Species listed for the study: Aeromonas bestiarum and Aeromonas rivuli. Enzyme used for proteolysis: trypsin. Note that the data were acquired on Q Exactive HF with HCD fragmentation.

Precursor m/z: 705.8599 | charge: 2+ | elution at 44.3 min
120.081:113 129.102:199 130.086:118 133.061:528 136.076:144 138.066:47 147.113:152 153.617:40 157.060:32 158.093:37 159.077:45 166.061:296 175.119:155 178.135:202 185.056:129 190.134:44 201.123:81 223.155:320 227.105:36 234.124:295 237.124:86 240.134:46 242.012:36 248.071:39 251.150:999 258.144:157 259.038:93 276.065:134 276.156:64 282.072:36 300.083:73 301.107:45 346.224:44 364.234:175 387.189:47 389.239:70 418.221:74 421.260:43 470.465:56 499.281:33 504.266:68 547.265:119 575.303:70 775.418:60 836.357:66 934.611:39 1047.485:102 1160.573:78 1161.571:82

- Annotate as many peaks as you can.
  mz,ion
175.119,y1 +R
418.221,y3 +GW
547.265,y4 +E
1047.485,y9
1160.573,y10 +L
251.150,b2 +LH
364.234,b3 +L
421.260,b4 +G
158.093,y1-NH3
346.224,b3-H2O
223.155,a2
1161.571,y10 isotope

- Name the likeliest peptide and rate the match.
  #1 LHLGLTNDEGWR (0.99)